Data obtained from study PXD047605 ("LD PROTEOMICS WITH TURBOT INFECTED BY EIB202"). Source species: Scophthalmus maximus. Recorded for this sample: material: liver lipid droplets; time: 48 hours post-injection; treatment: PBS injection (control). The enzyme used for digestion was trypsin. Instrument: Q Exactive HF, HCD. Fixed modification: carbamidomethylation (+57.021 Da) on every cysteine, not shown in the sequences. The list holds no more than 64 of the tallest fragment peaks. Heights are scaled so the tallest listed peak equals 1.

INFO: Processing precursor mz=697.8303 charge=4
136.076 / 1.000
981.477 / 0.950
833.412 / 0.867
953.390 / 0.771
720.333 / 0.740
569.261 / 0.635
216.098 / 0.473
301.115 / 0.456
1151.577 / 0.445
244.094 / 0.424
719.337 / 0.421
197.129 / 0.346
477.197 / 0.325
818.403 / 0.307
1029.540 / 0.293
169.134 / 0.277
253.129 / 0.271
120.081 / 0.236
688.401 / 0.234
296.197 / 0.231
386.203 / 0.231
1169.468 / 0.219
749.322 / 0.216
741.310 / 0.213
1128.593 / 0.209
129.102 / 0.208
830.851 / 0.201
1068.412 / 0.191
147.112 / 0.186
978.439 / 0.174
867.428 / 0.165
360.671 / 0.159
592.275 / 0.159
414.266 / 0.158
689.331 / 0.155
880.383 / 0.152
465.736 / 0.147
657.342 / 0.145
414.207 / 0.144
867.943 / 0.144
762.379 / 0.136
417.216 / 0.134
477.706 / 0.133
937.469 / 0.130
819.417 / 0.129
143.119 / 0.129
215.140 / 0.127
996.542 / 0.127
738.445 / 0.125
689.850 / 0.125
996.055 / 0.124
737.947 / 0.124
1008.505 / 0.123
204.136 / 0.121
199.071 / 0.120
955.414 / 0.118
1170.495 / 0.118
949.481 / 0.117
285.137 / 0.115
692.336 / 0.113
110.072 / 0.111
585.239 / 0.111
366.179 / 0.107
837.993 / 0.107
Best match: HIDPEQLPVVYGGTLTDPDGDPHCR, 99%
PTMs: only the fixed ones
Chemical formula: C120H182N34O41S
Mass error: -0.1 ppm
Share of listed intensity explained: 54%
Bonds covered: 13 of 24
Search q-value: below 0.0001
Precursor neutral mass: 2787.292 Da
Labelled peaks:
- 569.261: y4
- 285.137: y4++
- 741.310: y6 +GD
- 953.390: y8 +PD
- 477.197: y8++
- 1068.412: y9 +D
- 1169.468: y10 +T
- 585.239: y10++
- 749.322: y14++
- 830.851: y15++ +Y
- 880.383: y16++ +V
- 978.439: y18++ +PV
- 366.179: b3 +HID
- 592.275: b5 +PE
- 720.333: b6 +Q
- 360.671: b6++
- 833.412: b7 +L
- 417.216: b7++
- 465.736: b8++ +P
- 1029.540: b9 +V
- 1128.593: b10 +V
- 692.336: a6
- 169.134: int PV-CO
- 197.129: int PV
- 215.140: int TL
- 216.098: int GGT
- 296.197: int PVV
- 110.072: imm. H
- 136.076: imm. Y